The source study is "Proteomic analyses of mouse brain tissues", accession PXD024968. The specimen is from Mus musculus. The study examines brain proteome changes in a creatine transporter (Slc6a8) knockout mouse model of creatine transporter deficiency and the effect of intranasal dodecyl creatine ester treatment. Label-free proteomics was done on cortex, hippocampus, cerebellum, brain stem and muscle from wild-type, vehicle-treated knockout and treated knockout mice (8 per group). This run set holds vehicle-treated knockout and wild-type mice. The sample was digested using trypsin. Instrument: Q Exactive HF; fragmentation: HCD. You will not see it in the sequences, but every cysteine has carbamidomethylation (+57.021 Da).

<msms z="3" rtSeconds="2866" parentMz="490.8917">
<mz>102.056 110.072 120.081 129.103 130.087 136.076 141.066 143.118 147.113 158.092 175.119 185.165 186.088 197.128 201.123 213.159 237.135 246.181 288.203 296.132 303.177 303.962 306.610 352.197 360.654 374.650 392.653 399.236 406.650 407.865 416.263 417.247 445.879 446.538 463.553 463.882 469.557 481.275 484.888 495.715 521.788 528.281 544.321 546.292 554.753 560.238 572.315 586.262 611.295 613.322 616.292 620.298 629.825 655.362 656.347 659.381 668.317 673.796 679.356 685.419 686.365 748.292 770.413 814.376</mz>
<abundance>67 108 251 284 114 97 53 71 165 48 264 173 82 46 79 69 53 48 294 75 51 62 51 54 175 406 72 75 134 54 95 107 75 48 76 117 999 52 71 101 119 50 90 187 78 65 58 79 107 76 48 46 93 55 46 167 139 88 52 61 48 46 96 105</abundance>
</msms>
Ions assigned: [(175.119, "y_1"), (288.203, "y_2"), (417.247, "y_3"), (546.292, "y_4"), (659.381, "y_5"), (186.088, "b_2"), (399.236, "y_3-H2O"), (528.281, "y_4-H2O"), (748.292, "b_7-CH4SO"), (158.092, "a_2"), (469.557, "parent-CH4SO+++"), (484.888, "parent-H2O+++"), (102.056, "E immonium")]
Top candidate: ANLM(+15.99)QAEIEELR + a calcium ion in place of two protons (+37.947 Da) (site open) [highly likely, 90%]
Species: Mus musculus | Neutral mass: 1469.653 Da